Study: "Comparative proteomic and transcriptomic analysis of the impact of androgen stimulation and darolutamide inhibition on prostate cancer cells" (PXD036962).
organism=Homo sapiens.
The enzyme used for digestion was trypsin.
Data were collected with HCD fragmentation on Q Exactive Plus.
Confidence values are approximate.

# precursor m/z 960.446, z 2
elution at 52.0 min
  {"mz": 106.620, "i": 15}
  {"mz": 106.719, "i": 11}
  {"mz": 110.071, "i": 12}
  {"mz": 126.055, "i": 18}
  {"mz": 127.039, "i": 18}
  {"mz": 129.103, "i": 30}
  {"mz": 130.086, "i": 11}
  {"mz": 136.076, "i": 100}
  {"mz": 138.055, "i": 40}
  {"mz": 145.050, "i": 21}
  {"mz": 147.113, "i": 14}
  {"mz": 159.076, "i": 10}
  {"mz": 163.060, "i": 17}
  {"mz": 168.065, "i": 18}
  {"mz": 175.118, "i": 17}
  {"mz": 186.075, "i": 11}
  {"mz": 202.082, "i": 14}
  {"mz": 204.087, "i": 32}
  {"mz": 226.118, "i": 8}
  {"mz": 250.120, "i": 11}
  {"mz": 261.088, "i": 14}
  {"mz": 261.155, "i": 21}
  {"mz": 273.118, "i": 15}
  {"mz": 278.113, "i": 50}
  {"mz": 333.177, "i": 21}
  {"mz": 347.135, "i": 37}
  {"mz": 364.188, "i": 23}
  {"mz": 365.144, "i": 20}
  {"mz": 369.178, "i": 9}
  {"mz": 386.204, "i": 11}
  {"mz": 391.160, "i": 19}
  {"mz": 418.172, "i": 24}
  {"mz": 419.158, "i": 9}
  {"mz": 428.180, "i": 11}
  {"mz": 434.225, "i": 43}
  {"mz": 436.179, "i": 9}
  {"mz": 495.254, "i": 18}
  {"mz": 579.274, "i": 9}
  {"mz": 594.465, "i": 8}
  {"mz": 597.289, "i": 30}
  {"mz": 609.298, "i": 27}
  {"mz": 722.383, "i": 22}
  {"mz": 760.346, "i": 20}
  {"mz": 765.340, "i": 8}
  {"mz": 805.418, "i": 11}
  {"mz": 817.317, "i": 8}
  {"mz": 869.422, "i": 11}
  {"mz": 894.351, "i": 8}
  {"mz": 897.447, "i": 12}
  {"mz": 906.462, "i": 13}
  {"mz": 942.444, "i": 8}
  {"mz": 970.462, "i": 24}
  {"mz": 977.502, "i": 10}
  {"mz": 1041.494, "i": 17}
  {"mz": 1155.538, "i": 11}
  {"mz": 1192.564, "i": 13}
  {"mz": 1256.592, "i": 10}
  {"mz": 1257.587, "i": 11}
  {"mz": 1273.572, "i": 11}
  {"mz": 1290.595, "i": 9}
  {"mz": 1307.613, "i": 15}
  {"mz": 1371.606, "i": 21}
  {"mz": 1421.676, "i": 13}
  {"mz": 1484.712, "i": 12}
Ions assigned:
m/z 147.11: y1 +K
m/z 261.16: y2 +N
m/z 495.25: y4 +SF
m/z 609.30: y5 +N
m/z 722.38: y6 +I
m/z 869.42: y7 +M(+15.99)
m/z 970.46: y8 +T
m/z 1041.49: y9 +A
m/z 1155.54: y10 +N
m/z 1256.59: y11 +T
m/z 1371.61: y12 +D
m/z 1484.71: y13 +L
m/z 278.11: b2 +YN
m/z 365.14: b3 +S
m/z 436.18: b4 +A
m/z 765.34: b7 +LDT
m/z 129.10: y1-H2O
m/z 130.09: y1-NH3
m/z 805.42: y7-CH4SO
m/z 906.46: y8-CH4SO
m/z 977.50: y9-CH4SO
m/z 1307.61: y12-CH4SO
m/z 261.09: b2-NH3
m/z 347.14: b3-H2O
m/z 418.17: b4-H2O
m/z 419.16: b4-NH3
m/z 250.12: a2
m/z 159.08: internal SA
m/z 202.08: internal NS
m/z 273.12: internal NSA
m/z 386.20: internal NSAL
m/z 136.08: imm. Y
m/z 1257.59: y11 isotope
Ranking:
1. YNSALDTNATM(+15.99)INSFNK [0.99]
Modified residues: oxidation on M11
Chemical formula: C81H126N22O30S
Calculated monoisotopic mass: 1918.8731 Da
Protein match: Zinc fingers and homeoboxes protein 2 (ZHX2, Q9Y6X8)
Residues whose order the peaks leave open: Y1-N2, S14-F15